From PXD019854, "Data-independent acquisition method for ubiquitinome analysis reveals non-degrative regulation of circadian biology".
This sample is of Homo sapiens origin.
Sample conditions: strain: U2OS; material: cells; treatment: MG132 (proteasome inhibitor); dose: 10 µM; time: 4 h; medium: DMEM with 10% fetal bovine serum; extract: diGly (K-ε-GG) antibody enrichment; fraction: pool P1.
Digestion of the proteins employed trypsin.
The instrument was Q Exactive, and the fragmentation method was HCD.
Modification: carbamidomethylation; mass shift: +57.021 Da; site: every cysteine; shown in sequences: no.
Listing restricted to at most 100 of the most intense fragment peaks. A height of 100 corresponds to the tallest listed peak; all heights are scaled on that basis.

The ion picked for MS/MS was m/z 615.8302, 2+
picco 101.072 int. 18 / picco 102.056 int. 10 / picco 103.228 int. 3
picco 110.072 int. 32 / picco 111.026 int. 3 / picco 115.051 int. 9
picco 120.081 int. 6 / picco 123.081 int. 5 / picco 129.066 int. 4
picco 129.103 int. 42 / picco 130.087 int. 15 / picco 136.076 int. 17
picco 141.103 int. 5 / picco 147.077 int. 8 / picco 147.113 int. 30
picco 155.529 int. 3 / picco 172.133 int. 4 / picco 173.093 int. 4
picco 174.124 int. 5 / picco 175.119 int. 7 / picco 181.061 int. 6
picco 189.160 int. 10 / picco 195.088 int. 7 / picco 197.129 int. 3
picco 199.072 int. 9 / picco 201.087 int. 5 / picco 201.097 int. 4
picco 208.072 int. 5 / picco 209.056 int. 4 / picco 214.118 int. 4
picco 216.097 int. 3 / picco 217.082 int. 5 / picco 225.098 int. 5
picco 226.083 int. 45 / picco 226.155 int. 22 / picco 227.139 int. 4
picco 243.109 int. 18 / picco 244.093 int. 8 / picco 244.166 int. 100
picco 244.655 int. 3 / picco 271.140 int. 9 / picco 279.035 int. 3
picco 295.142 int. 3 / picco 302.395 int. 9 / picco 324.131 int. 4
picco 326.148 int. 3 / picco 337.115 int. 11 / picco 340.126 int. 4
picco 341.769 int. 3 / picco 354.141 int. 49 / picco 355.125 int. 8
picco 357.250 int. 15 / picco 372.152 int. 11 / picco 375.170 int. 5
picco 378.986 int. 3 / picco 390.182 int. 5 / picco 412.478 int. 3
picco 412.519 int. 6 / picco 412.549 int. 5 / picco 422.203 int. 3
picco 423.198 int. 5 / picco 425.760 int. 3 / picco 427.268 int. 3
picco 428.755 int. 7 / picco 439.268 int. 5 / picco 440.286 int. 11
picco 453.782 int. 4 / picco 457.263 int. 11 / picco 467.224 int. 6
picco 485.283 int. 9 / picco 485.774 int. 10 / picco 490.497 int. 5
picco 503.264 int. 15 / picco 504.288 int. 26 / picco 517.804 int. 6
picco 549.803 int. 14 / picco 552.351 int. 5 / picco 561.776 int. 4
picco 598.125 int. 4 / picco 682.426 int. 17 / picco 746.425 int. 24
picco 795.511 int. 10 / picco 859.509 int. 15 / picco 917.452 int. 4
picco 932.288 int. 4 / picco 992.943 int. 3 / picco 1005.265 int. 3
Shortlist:
* ENQLK(+114.04)M(+15.99)LPK (99%)
Modifications: a diglycine remnant of ubiquitin on K5 and oxidation on M6 | Formula: C52H91N15O17S | Calculated mass: 1229.6438 Da | Precursor mass error: +1.7 ppm | Matched intensity: 60% | Bonds covered: 7 of 8 | Protein: Erbin (ERBIN, Q96RT1) | Protein positions: 170-178 | Protein's organism: Homo sapiens
Matched peaks: 101.072 immonium Q | 102.056 a1 | 129.103 y1-18 | 130.087 y1-17 | 147.113 y1 | 216.097 a2 | 226.083 b2-18 | 226.155 y2-18 | 227.139 y2-17 | 243.109 internal NQ | 244.093 b2 | 244.166 y2 | 354.141 b3-18 | 355.125 b3-17 | 357.250 y3 | 372.152 b3 | 390.182 internal K(+114.04)M(+15.99) | 440.286 y4-64 | 467.224 b4-18 | 485.774 y7-17^2+ | 503.264 internal LK(+114.04)M(+15.99) | 504.288 y4 | 682.426 y5-64 | 746.425 y5 | 795.511 y6-64 | 859.509 y6